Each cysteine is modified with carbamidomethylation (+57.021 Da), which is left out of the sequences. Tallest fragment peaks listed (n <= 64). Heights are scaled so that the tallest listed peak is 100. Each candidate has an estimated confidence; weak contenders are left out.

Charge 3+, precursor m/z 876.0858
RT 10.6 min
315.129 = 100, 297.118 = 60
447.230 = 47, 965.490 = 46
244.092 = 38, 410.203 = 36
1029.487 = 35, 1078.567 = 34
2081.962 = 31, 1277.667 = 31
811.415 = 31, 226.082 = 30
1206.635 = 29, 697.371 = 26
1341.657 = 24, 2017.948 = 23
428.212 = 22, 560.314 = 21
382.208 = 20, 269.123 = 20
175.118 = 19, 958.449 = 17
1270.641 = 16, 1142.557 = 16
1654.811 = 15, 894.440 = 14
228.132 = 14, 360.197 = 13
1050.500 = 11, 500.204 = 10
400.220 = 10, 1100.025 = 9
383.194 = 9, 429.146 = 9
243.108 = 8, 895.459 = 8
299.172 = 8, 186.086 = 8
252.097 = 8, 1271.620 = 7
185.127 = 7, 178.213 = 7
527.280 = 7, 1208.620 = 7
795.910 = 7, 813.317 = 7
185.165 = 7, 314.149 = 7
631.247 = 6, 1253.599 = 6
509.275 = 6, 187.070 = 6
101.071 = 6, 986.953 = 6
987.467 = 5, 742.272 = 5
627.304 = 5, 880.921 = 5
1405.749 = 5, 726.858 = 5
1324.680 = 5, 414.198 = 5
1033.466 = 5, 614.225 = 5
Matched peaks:
315.129: b(3)
297.118: b(3)-18
447.230: y(4)
965.490: y(9)-64
244.092: b(2)
410.203: b(4)-18
1029.487: y(9)
1078.567: y(10)-64
2081.962: y(19)-18
1277.667: y(12)-64
811.415: y(7)
226.082: b(2)-18
1206.635: y(11)-64
697.371: y(6)
1341.657: y(12)
428.212: b(4)
560.314: y(5)
175.118: y(1)
958.449: y(8)
1270.641: y(11)
1654.811: y(15)
228.132: int VQ
360.197: y(3)
400.220: a(4)
1100.025: y(20)(2+)
243.108: int NQ
299.172: int NAL
186.086: int NA
185.127: int AL
527.280: b(5)
1253.599: y(11)-17
509.275: b(5)-18
187.070: int AD
101.071: immonium Q
627.304: y(11)-17(2+)
726.858: y(13)-17(2+)
Leading candidate: ENALVQMADANQAQLAM(ox)NHLSGQR (confidence 99%)
Formula: C106H176N36O38S2 | Calculated mass: 2625.2388 Da | Error: -1.2 ppm | Backbone bonds with an ion: 15 of 23 | Residues whose order the peaks leave open: E1-N2, Q6-D9, A10-Q12, Q14-L15, G22-Q23

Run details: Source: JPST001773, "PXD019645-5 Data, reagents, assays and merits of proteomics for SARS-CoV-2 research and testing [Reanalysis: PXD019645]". Deep-scale proteomes of cell line models used in SARS-CoV-2 research (Calu-3, Caco-2, ACE2-transfected A549, Vero E6) and proteome changes upon viral infection of Vero E6 cells, reanalysed here. The protease here was trypsin. The peptides were measured on Orbitrap Fusion Lumos.